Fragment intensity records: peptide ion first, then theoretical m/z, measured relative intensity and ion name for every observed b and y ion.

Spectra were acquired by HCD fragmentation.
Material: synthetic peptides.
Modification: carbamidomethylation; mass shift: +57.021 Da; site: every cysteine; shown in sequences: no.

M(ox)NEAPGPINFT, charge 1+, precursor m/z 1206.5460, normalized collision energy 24
745.388 , 100 (y7);
816.425 , 12 (y8);
826.376 , 8 (b8);
1087.488 , 7 (b10);
591.314 , 5 (y5);
462.165 , 4 (b4);
940.419 , 3 (b9);
616.240 , 2 (b6);
945.468 , 1 (y9);
391.128 , 1 (b3);
559.218 , 1 (b5);
262.086 , 1 (b2);
648.335 , 1 (y6);
1059.510 , 1 (y10);
713.292 , 1 (b7);
381.177 , 1 (y3)

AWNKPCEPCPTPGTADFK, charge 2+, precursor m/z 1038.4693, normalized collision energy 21
294.181 , 100 (y2);
1576.677 , 92 (y14);
735.367 , 48 (y7);
1782.757 , 43 (b16);
886.388 , 37 (b7);
500.262 , 34 (b4);
1190.551 , 33 (y11);
1341.571 , 27 (b11);
909.911 , 27 (y16^2);
372.167 , 24 (b3);
965.417 , 20 (b17^2);
852.890 , 18 (y15^2);
933.468 , 18 (y9);
1143.471 , 15 (b9);
258.124 , 14 (b2);
891.882 , 10 (b16^2)

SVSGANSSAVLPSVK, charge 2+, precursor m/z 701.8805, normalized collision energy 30
430.266 , 100 (y4);
187.108 , 37 (b2);
543.350 , 27 (y5);
800.488 , 26 (y8);
1216.653 , 25 (y13);
1001.563 , 25 (y10);
147.113 , 24 (y1);
887.520 , 22 (y9);
713.456 , 14 (y7);
642.419 , 12 (y6);
1129.621 , 10 (y12);
274.140 , 9 (b3);
1072.600 , 8 (y11);
246.181 , 6 (y2);
333.213 , 4 (y3);
402.198 , 4 (b5)

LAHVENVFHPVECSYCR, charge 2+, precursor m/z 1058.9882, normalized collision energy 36
322.187 , 100 (b3);
1070.439 , 82 (y8);
1207.498 , 28 (y9);
1354.567 , 25 (y10);
421.256 , 22 (b4);
175.119 , 16 (y1);
550.298 , 16 (b5);
664.341 , 15 (b6);
763.410 , 13 (b7);
745.276 , 12 (y5);
1567.678 , 11 (y12);
874.318 , 9 (y6);
910.478 , 8 (b8);
585.245 , 6 (y4)

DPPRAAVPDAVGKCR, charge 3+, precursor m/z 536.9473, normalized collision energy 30
520.266 , 100 (y4);
451.729 , 90 (y8^2);
537.278 , 75 (b5);
345.689 , 39 (y6^2);
707.383 , 34 (b7);
619.334 , 25 (y5);
690.372 , 20 (y6);
902.451 , 20 (y8);
213.087 , 20 (b2);
310.171 , 18 (y5^2);
698.878 , 17 (y13^2);
805.398 , 16 (y7);
804.436 , 16 (b8);
260.637 , 14 (y4^2);
402.722 , 14 (b8^2);
608.315 , 14 (b6);
495.754 , 12 (b10^2);
990.500 , 10 (b10);
304.661 , 9 (b6^2);
463.245 , 9 (y3);
919.463 , 9 (b9);
354.195 , 8 (b7^2);
335.150 , 7 (y2);
460.235 , 6 (b9^2);
175.119 , 3 (y1);
501.263 , 2 (y9^2);
232.126 , 1 (y3^2);
650.351 , 1 (y12^2);
1089.569 , 1 (b11);
269.143 , 1 (b5^2);
545.288 , 1 (b11^2)

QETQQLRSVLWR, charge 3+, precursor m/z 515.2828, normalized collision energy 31
643.870 , 100 (y10^2);
529.317 , 63 (y8^2);
593.346 , 45 (y9^2);
465.288 , 34 (y7^2);
408.746 , 23 (y6^2);
708.391 , 21 (y11^2);
474.282 , 18 (y3);
660.383 , 11 (y5);
175.119 , 10 (y1);
361.198 , 7 (y2);
258.108 , 4 (b2);
573.351 , 4 (y4);
359.156 , 3 (b3);
685.365 , 2 (b11^2);
487.215 , 1 (b4);
486.249 , 1 (b8^2)

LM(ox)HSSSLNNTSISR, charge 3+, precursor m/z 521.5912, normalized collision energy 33
462.267 , 100 (y4);
563.315 , 42 (y5);
375.235 , 35 (y3);
677.358 , 34 (y6);
262.151 , 29 (y2);
791.401 , 19 (y7);
175.119 , 14 (y1);
886.409 , 13 (b8);
772.366 , 11 (b7);
398.186 , 8 (b3);
485.218 , 7 (b4);
261.127 , 6 (b2);
572.250 , 5 (b5);
500.729 , 5 (b9^2);
443.708 , 4 (b8^2);
1000.452 , 3 (b9);
551.253 , 3 (b10^2);
330.145 , 3 (b6^2);
282.161 , 2 (y5^2);
386.687 , 1 (b7^2);
188.121 , 1 (y3^2);
286.628 , 1 (b5^2);
904.485 , 1 (y8)

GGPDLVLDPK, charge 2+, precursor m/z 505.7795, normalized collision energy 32
244.166 , 100 (y2);
571.345 , 18 (y5);
684.429 , 12 (y6);
799.456 , 11 (y7);
448.758 , 11 (y8^2);
472.277 , 10 (y4);
327.130 , 8 (b4);
440.214 , 6 (b5);
359.193 , 6 (y3);
147.113 , 5 (y1);
539.282 , 3 (b6);
212.103 , 3 (b3);
896.509 , 2 (y8);
115.050 , 2 (b2);
652.366 , 1 (b7);
767.393 , 1 (b8);
477.269 , 1 (y9^2)

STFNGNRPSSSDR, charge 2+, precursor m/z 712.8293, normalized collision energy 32
175.119 , 100 (y1);
1250.540 , 99 (b12);
648.295 , 83 (y6);
777.364 , 23 (b7);
189.087 , 13 (b2);
488.234 , 7 (y9^2);
464.210 , 6 (y4);
545.255 , 5 (y10^2);
618.789 , 5 (y11^2);
551.242 , 4 (y5);
1048.481 , 3 (b10);
377.178 , 3 (y3);
1135.513 , 3 (b11);
402.702 , 3 (y7^2);
290.146 , 3 (y2);
507.220 , 3 (b5)